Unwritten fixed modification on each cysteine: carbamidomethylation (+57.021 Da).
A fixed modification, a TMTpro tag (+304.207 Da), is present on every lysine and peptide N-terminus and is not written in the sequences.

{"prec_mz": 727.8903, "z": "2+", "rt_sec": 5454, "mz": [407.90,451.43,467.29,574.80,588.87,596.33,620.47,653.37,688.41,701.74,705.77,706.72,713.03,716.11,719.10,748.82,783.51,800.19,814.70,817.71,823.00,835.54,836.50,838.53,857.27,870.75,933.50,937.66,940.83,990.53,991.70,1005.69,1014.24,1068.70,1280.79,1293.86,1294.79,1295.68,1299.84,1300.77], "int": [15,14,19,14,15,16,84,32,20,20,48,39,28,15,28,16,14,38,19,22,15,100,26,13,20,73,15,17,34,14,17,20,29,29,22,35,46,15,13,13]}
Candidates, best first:
* SLDFGIMPDR: fairly confident
Mods: only the fixed ones
Formula: C58[13C]7H104N14[15N]2O19S
Bonds covered: 5 of 9
Protein: UV radiation resistance-associated gene protein (UVRAG, Q9P2Y5)
Position in protein: 96-105
Organism: Homo sapiens
Residues the ladder does not order: S1-D3, G5-I6, P8-D9
Annotation:
688.41 → y6
835.54 → y7
620.47 → b3
937.66 → b6
1068.70 → b7
1280.79 → b9
933.50 → y8-NH3
719.10 → parent-H2O++
836.50 → y7 isotope

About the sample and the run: Species of origin: Homo sapiens. The protease here was trypsin. The experiment used CID for fragmentation. Fragments were measured at unit resolution, so match them within 0.5 m/z.